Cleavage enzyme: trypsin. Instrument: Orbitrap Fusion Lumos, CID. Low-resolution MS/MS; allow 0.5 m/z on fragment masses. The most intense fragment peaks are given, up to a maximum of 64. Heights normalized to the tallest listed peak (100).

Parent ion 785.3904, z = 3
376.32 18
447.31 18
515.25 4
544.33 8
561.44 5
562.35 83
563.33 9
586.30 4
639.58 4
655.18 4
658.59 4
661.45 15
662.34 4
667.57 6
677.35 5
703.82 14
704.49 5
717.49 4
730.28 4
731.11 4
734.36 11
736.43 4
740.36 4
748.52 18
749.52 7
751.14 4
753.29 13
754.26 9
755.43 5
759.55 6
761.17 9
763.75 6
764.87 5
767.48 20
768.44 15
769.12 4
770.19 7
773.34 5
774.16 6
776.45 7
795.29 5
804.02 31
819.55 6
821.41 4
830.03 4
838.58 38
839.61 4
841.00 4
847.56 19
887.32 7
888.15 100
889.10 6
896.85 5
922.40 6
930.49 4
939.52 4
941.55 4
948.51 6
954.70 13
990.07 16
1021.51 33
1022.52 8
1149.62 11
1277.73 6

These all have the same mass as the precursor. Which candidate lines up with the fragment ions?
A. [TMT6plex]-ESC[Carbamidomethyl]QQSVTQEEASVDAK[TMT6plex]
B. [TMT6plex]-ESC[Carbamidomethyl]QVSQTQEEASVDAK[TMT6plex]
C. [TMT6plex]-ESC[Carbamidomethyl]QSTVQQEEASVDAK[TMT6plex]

Answer: C, [TMT6plex]-ESC[Carbamidomethyl]QSTVQQEEASVDAK[TMT6plex]. Series b and y, matched ions: 12 for A, 13 for B and 16 for C.

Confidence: secure, 99%
Ion assignments: y1 (376.32) | y2 (447.31) | y3-H2O (544.33) | y3 (562.35) | y3 13C (563.33) | y4 (661.45) | y4 13C (662.34) | y10++ (667.57) | b10++ (703.82) | b4 (734.36) | y5 (748.52) | y5 13C (749.52) | y12++ (767.48) | b12++ (804.02) | y6 (819.55) | b5 (821.41) | b13-H2O++ (838.58) | b13++ (847.56) | b14-H2O++ (888.15) | b6 (922.40) | y7-H2O (930.49) | y7 (948.51) | b15++ (954.70) | b7 (1021.51) | b7 13C (1022.52) | b8 (1149.62) | b9 (1277.73)